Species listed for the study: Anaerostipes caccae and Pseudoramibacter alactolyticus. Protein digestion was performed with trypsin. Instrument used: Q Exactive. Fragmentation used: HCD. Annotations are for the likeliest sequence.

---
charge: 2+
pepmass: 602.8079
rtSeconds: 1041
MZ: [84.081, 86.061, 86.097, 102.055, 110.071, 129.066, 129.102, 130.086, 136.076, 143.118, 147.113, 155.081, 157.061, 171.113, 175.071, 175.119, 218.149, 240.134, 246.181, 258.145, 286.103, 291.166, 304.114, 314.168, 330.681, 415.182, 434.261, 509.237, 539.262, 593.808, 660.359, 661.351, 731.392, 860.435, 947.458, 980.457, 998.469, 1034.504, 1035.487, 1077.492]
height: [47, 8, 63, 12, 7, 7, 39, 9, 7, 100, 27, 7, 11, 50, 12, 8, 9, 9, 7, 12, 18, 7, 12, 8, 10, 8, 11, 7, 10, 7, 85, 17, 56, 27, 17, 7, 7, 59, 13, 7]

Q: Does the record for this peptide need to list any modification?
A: No.

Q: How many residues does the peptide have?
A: Residues: 12.

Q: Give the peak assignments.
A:
m/z 147.113: y1 +K
m/z 246.181: y2 +V
m/z 434.261: y4 +ST
m/z 660.359: y6 +PE
m/z 330.681: y6++
m/z 731.392: y7 +A
m/z 860.435: y8 +E
m/z 1034.504: y10 +SS
m/z 171.113: b2 +GL
m/z 258.145: b3 +S
m/z 129.102: y1-H2O
m/z 130.086: y1-NH3
m/z 509.237: y10-NH3++
m/z 240.134: b3-H2O
m/z 143.118: a2
m/z 157.061: internal-SS-H2O
m/z 175.071: internal-SS
m/z 286.103: internal-SSE-H2O
m/z 304.114: internal-SSE
m/z 415.182: internal-PEST
m/z 84.081: imm. K-NH3
m/z 86.097: imm. L/I
m/z 102.055: imm. E

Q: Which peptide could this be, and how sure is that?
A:
#1 GLSSEAPESTVK, confident, 99%

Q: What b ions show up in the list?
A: b2 and b3.

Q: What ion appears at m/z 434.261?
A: The peak at m/z 434.261 is y4: the last 4 residues (STVK), charge 1+.

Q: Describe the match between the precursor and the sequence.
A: A theoretical m/z of 602.8064 puts the error at +2.4 ppm.

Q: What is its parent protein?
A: Bacterial group 2 Ig-like protein (ANACAC_00212, B0M9B0, Anaerostipes caccae), residues 215 to 226.